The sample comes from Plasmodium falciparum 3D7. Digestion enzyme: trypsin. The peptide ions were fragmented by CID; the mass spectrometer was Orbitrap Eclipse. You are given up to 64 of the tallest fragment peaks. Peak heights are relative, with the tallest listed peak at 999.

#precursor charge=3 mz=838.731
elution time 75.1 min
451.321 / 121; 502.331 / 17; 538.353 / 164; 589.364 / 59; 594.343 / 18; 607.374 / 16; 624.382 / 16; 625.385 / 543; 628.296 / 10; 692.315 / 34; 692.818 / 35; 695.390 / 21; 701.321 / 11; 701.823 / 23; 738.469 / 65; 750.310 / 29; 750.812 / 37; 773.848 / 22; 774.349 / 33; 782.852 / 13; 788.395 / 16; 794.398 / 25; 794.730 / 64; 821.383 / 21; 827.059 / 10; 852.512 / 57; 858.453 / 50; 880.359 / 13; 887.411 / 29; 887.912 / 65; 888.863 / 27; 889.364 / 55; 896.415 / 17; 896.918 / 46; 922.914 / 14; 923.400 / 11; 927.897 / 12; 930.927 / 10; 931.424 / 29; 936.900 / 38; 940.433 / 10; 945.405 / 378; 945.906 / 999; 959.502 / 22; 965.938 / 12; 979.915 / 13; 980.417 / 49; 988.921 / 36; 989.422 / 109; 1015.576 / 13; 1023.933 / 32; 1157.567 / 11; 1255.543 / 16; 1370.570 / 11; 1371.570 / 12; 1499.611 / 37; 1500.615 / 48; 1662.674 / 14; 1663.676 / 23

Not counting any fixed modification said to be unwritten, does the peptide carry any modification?
Yes. The peptide carries the following: a TMTpro tag on the N-terminus, phosphorylation on S7 and a TMTpro tag on K16.

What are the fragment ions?
| m/z | ion |
|---|---|
| 451.321 | y1 +K[+304.2071] |
| 538.353 | y2 +S |
| 625.385 | y3 +S |
| 738.469 | y4 +I |
| 852.512 | y5 +N |
| 1015.576 | y6 +Y |
| 594.343 | b3 +[+304.2071]-STT |
| 695.390 | b4 +T |
| 858.453 | b5 +Y |
| 959.502 | b6 +T |
| 1255.543 | b8 +S[+79.9663]E |
| 1370.570 | b9 +D |
| 1499.611 | b10 +E |
| 1662.674 | b11 +Y |
| 607.374 | y3-H2O |
| 1157.567 | b8-H3PO4 |
| 1371.570 | b9 iso1 |
| 1500.615 | b10 iso1 |
| 1663.676 | b11 iso1 |

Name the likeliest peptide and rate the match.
{"[+304.2071]-STTTYTS[+79.9663]EDEYNISSK[+304.2071]": "very likely, 95%"}

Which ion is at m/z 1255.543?
Assignment for m/z 1255.543: b8, i.e. the first 8 residues (STTTYTSE), charge 1+.